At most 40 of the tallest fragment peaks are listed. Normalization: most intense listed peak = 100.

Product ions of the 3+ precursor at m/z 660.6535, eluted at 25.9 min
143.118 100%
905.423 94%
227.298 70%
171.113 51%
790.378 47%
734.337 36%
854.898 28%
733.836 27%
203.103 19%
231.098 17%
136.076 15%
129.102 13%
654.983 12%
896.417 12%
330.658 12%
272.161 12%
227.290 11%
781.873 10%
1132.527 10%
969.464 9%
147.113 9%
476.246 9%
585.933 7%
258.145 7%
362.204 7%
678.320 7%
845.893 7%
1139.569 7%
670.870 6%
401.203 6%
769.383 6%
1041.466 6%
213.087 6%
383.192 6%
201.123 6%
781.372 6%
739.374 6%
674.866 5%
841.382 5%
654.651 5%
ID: AVTELGRPDAEYW(+15.99)NSQK
ID confidence: very likely
Also possible: -
Modified residues: oxidation on W13
Molecular formula: C86H130N24O30
Cleavages seen: 10 of 16
Explained peaks:
147.113,y1
362.204,y3
476.246,y4
678.320,y5
841.382,y6
1041.466,y8
733.836,y12++
790.378,y13++
854.898,y14++
905.423,y15++
171.113,b2
272.161,b3
401.203,b4
1139.569,b11
129.102,y1-H2O
258.145,y2-NH3
330.658,y5-H2O++
781.372,y13-H2O++
845.893,y14-H2O++
896.417,y15-H2O++
383.192,b4-H2O
143.118,a2
654.651,parent-H2O+++
654.983,parent-NH3+++
201.123,int. VT
203.103,int. TE-CO
213.087,int. PD
231.098,int. TE
136.076,immonium Y
734.337,y12++ iso1
781.873,y13-H2O++ iso1

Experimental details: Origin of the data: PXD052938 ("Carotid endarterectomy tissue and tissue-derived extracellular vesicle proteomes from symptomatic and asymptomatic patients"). Species of origin: Homo sapiens. Digest: trypsin. Spectra were recorded on Orbitrap Exploris 480 using HCD fragmentation.